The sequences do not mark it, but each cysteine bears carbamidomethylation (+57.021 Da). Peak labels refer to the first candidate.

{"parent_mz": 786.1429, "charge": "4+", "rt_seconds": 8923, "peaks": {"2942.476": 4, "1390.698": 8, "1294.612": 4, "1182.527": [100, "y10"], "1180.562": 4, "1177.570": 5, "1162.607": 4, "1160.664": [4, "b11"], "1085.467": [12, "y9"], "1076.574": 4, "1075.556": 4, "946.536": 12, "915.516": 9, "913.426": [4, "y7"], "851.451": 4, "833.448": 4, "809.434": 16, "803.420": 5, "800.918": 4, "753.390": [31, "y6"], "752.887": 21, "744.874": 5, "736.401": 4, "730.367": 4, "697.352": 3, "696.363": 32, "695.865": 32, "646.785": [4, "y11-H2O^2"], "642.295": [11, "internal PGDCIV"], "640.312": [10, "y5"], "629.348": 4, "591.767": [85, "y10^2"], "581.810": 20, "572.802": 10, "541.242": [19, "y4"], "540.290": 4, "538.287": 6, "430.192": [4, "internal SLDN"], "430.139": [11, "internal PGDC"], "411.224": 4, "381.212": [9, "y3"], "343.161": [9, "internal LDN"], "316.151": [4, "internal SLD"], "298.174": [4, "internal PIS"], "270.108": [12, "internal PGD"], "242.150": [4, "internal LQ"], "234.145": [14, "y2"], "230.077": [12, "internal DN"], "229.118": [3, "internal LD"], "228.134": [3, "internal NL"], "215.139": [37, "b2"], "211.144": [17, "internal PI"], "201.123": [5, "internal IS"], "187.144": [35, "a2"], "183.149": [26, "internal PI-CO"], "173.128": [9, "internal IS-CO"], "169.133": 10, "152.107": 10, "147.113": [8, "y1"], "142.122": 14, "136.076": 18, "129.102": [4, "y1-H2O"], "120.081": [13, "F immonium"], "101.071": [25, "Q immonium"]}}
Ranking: {"LTPISVLDHALESLDNLQPGDCIVCFSK": "probable"}
Modifications: only the fixed ones
Mass error: -3.1 ppm
Explained intensity: 65%
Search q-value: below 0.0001
Source protein: ATP-dependent RNA helicase SUPV3L1, mitochondrial (Supv3l1, Q80YD1)
Protein positions: 348-375
Organism: Mus musculus
Measured neutral mass: 3140.542 Da
Residues the ladder does not order: L1-T2, P3-L11, E12-Q18, G20-D21

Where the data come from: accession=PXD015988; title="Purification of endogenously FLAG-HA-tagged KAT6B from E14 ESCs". Species of origin: Mus musculus. Sample conditions: strain: E14 embryonic stem cells; material: nuclear extract; genotype: endogenous N-terminal FLAG-HA-tagged Kat6b; treatment: FLAG affinity purification, bait KAT6B; extract: anti-FLAG pull-down eluate, in-gel trypsin digest. The sample was digested using trypsin. Recorded with HCD fragmentation (instrument: Orbitrap Fusion Lumos).